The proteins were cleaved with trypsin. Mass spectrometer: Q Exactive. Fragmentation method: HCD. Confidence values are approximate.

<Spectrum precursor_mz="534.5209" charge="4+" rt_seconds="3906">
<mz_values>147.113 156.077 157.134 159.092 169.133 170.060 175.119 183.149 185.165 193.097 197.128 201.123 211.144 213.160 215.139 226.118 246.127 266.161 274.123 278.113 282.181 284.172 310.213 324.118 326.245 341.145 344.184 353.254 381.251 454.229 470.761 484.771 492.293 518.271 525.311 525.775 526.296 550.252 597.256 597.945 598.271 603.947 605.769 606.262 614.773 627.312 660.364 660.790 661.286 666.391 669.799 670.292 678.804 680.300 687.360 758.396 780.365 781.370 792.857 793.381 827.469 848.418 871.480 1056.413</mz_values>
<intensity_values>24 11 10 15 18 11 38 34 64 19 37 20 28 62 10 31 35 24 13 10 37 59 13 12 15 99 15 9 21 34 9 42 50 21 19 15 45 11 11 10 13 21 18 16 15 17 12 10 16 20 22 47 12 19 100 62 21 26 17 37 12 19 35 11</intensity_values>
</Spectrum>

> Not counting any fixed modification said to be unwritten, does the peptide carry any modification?
No modification to report.

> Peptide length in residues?
18 residues long.

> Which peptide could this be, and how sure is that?
LVLPQDLQEDDNKEVDHK
Reliability: 99%

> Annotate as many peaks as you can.
- y1, 147.113
- y2, 284.172
- y5, 627.312
- y9^2, 550.252
- y10^2, 614.773
- y11^2, 678.804
- y13^2, 792.857
- y15^3, 603.947
- b2, 213.160
- b3, 326.245
- b6, 666.391
- y2-H2O, 266.161
- y10-H2O^2, 605.769
- y10-NH3^2, 606.262
- y11-H2O^2, 669.799
- y11-NH3^2, 670.292
- a2, 185.165
- int. VLP, 310.213
- int. PQD, 341.145
- int. LPQD, 454.229

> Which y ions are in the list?
y1, y2, y5, y9, y10, y11, y13 and y15.

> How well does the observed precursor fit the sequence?
Theoretical m/z = 534.5208, thus error = +0.1 ppm.

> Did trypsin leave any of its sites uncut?
1, after K13.

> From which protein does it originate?
Guanine nucleotide-binding protein-like 1 (NEMVEDRAFT_v1g244161, A7SBP5), residues 278 to 295.